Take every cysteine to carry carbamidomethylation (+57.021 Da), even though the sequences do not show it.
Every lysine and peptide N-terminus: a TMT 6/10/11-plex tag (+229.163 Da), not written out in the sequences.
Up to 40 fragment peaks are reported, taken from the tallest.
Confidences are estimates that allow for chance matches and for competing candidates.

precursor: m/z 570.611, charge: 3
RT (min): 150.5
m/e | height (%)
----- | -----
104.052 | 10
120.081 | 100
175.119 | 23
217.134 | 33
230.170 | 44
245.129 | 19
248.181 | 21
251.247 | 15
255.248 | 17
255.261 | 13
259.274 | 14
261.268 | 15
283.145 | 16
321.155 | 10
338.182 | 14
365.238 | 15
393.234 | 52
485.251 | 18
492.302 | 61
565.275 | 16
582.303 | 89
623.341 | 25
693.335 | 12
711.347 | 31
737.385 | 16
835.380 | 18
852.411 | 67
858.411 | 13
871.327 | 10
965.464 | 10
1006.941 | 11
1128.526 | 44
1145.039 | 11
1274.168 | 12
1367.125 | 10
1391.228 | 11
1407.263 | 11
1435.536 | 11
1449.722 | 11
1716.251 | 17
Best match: YVMNDFEPFYR
Probability correct: 99%
Molecular formula: C78[13C]4H113N16[15N]O21S | Monoisotopic mass: 1708.8122 Da | Matched intensity: 77% | Bond coverage: 10 of 10 | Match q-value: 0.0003 | Source protein: Vitellogenin (MGAL_10B083961, A0A8B6F3S5) | Taxon: Mytilus galloprovincialis | Observed mass: 1708.811 Da
Assignments: 175.119 [y1], 338.182 [y2], 485.251 [y3], 582.303 [y4], 711.347 [y5], 858.411 [y6], 393.234 [b1], 492.302 [b2], 623.341 [b3], 737.385 [b4], 852.411 [b5], 1128.526 [b7], 321.155 [y2-NH3], 565.275 [y4-NH3], 283.145 [y4-NH3 2+], 693.335 [y5-H2O], 835.380 [b5-NH3], 365.238 [a1], 217.134 [int. PF-CO], 245.129 [int. PF], 104.052 [immonium M], 120.081 [immonium F], 230.170 [intact tag]

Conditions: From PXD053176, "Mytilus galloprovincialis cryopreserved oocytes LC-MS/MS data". Species: Mytilus galloprovincialis. Conditions of this sample: material: oocytes; multiplexed conditions: seawater control, DMSO 1.5 M, ethylene glycol 1.5 M, each cryoprotectant with flash freezing or monitored slow freezing; fraction: 4. Digestion of the proteins employed trypsin. Tandem mass spectra were obtained on LTQ Orbitrap Elite.